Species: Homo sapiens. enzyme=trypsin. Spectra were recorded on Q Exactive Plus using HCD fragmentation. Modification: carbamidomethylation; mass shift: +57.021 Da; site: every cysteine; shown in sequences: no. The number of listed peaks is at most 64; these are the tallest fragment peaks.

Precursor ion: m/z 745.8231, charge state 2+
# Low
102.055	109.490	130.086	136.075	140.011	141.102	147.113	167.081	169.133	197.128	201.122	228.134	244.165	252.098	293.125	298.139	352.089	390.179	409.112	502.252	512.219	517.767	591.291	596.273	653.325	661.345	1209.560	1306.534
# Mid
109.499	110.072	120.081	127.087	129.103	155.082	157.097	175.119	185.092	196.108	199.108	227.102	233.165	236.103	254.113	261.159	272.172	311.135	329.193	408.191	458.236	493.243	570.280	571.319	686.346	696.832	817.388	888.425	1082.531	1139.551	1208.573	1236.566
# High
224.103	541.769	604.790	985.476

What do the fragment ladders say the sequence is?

The precursor, m/z 745.8231 with charge state 2+, has neutral mass 1489.632 Da.

We read the y series from the C-terminus, starting from water plus a proton (19.018):
y1 175.119: +156.101 = R
y2 272.172: +97.053 = P
y3 329.193: +57.021 = G
y4 458.236: +129.043 = E
y5 571.319: +113.083 = L/I
y6 686.346: +115.027 = D
y7 817.388: +131.042 = M
y8 888.425: +71.037 = A
y9 985.476: +97.051 = P
y10 1082.531: +97.055 = P
y11 1139.551: +57.020 = G
What remains between the final y ion and the whole peptide (MH+)? 351.09 = a gap of unknown composition

b-ion ladder, read starting at the N-terminus, from a single proton (1.007):
b2 185.092: +184.085 = perhaps P + S (order unknown)
b3 352.089: +166.997 = S(+79.97)
b4 409.112: +57.023 = G

These steps get as far as [184.085]S[Phospho]GPPAMDLEGPR, leaving the gaps open. L stands for leucine or isoleucine, which have the same mass.

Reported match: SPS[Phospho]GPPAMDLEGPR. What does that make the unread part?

- SP: calculated 184.085, observed 184.085
Total: 1489.627 Da calculated, 1489.632 Da from the precursor.

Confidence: 0.98
Ion assignments: Imm-E (102.055) | internal-GP-28 (127.087) | internal-GP (155.082) | a2 (157.097) | b2-18 (167.081) | y1 (175.119) | b2 (185.092) | b3-98 (254.113) | y2 (272.172) | b4-98 (311.135) | y3 (329.193) | b3 (352.089) | b5-98 (408.191) | b4 (409.112) | y4 (458.236) | y9^2+ (493.243) | internal-PPAMD (512.219) | y10^2+ (541.769) | y11^2+ (570.280) | y5 (571.319) | y12-98^2+ (604.790) | y6 (686.346) | prec-98^2+ (696.832) | y7 (817.388) | y8 (888.425) | y9 (985.476) | y10 (1082.531) | y11 (1139.551) | y12-98 (1208.573)